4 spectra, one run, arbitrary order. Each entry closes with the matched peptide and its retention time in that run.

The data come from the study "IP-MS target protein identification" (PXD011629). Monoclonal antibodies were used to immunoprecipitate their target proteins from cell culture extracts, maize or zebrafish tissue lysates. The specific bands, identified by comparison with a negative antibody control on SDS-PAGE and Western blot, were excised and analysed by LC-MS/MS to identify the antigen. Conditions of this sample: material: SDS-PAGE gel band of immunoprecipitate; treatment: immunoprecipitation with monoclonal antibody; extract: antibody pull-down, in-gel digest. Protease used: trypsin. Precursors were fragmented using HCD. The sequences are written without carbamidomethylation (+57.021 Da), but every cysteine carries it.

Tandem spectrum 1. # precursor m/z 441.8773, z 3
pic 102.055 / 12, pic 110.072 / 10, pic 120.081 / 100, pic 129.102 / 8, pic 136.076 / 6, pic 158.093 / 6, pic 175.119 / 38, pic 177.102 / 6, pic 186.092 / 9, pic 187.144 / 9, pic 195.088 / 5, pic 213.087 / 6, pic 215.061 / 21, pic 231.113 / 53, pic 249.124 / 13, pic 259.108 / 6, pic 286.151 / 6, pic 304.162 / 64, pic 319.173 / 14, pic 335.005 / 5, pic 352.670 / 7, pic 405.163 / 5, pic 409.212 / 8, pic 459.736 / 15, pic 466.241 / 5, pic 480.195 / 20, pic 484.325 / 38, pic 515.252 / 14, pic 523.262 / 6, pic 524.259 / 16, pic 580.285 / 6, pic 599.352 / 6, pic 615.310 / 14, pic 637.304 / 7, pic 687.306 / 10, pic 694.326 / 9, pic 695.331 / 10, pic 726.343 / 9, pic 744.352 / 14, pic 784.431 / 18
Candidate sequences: {"EFETIERDER": "99%"}
Peak identities: 120.081 (F immonium) | 304.162 (y2) | 175.119 (y1) | 524.259 (y8++) | 459.736 (y7++) | 515.252 (y8-H2O++) | 249.124 (a2) | 102.055 (a1) | 687.306 (y5-NH3) | 409.212 (y6++) | 352.670 (y5++) | 286.151 (y2-H2O) | 259.108 (b2-H2O) | 158.093 (y1-NH3)
Probably mixed in: HGGGGGGFGGGGFGSR (3+), giving 195.088 (b2) | 319.173 (y3) | 466.241 (y4) | 480.195 (b7) | 523.262 (y5) | 580.285 (y6) | 637.304 (y7) | 694.326 (y8)
Retention time: 28.3 min

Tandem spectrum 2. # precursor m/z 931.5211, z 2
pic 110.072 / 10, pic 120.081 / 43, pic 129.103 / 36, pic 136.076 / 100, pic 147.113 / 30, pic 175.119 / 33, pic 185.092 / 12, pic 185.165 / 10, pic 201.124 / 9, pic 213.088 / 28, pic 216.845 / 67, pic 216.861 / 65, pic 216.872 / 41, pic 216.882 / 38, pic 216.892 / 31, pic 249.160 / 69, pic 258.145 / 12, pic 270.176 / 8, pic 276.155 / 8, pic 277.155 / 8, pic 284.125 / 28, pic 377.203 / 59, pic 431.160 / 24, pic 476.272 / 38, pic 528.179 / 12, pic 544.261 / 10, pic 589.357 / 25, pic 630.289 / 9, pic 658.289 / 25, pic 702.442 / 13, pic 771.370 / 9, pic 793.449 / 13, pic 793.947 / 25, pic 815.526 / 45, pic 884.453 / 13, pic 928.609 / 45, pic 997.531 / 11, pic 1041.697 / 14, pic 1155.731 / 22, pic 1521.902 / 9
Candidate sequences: {"YIPDAM(ox)NLILLLVTEK": "99%"}
Peak identities: 136.076 (Y immonium) | 249.160 (a2) | 377.203 (y3) | 928.609 (y8) | 815.526 (y7) | 476.272 (y4) | 129.103 (y1-H2O) | 147.113 (y1) | 213.088 (int. PD) | 284.125 (int. PDA) | 589.357 (y5) | 658.289 (int. PDAM(ox)NL) | 431.160 (int. PDAM(ox)) | 1155.731 (y10) | 1041.697 (y9) | 702.442 (y6) | 793.449 (y14++) | 258.145 (y2-H2O) | 185.092 (int. PD-CO) | 201.124 (int. VT) | 277.155 (b2) | 276.155 (y2)
Retention time: 68.0 min

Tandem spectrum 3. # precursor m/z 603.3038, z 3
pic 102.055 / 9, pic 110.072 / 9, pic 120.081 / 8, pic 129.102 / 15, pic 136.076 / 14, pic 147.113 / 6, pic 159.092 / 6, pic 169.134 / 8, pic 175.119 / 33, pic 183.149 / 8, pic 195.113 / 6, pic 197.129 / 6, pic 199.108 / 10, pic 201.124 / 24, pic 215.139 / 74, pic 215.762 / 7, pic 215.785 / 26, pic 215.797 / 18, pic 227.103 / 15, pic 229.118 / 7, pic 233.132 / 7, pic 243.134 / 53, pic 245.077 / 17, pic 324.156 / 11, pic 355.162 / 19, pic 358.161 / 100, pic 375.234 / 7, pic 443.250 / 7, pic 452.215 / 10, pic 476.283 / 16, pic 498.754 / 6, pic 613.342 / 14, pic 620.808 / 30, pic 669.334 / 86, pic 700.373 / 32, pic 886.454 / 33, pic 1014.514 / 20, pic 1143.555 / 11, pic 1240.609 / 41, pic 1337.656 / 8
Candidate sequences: {"LEDLPPEQWSHTTVR": "99%"}
Peak identities: 358.161 (b3) | 669.334 (y11++) | 215.139 (a2) | 243.134 (b2) | 1240.609 (y10) | 886.454 (y7) | 175.119 (y1) | 700.373 (y6) | 620.808 (y10++) | 201.124 (int. TV) | 1014.514 (y8) | 355.162 (int. PEQ) | 245.077 (int. ED) | 476.283 (y4) | 227.103 (int. PE) | 613.342 (y5) | 1143.555 (y9) | 324.156 (int. PPE) | 199.108 (int. PE-CO) | 452.215 (int. PPEQ) | 110.072 (H immonium) | 102.055 (E immonium) | 1337.656 (y11) | 375.234 (y3) | 229.118 (int. DL) | 195.113 (int. PP) | 159.092 (W immonium) | 498.754 (y8-H2O++)
Retention time: 39.7 min

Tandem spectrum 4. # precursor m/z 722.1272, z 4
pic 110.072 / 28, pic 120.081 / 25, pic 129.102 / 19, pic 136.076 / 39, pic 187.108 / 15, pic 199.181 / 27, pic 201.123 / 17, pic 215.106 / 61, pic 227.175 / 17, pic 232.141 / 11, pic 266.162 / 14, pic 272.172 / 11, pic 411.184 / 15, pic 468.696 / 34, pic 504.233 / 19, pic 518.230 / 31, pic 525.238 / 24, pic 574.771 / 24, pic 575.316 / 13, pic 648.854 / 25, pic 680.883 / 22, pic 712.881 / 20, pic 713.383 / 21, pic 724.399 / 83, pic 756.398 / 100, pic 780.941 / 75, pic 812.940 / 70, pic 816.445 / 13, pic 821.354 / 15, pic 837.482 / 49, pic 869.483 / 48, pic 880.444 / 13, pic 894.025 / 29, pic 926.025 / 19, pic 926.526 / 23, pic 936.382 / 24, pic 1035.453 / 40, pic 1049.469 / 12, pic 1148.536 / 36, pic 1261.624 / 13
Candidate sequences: {"HKYNYDDVLLLSQFIRPHGGM(ox)LPR": "99%"}
Peak identities: 756.398 (y13++) | 724.399 (y13-CH4SO++) | 780.941 (y14-CH4SO++) | 812.940 (y14++) | 837.482 (y15-CH4SO++) | 869.483 (y15++) | 1035.453 (b8) | 136.076 (Y immonium) | 1148.536 (b9) | 468.696 (b7++) | 518.230 (b8++) | 894.025 (y16-CH4SO++) | 110.072 (H immonium) | 199.181 (int. LL-CO) | 648.854 (y11++) | 120.081 (F immonium) | 936.382 (b7) | 574.771 (b9++) | 926.526 (y16++ isotope) | 680.883 (y12-CH4SO++) | 713.383 (y12++ isotope) | 712.881 (y12++) | 926.025 (y16++) | 201.123 (int. LS) | 227.175 (int. LL) | 821.354 (b6) | 411.184 (b6++) | 266.162 (b2) | 575.316 (y10++) | 816.445 (y8-CH4SO) | 880.444 (y8) | 1261.624 (b10) | 272.172 (y2)
Retention time: 53.5 min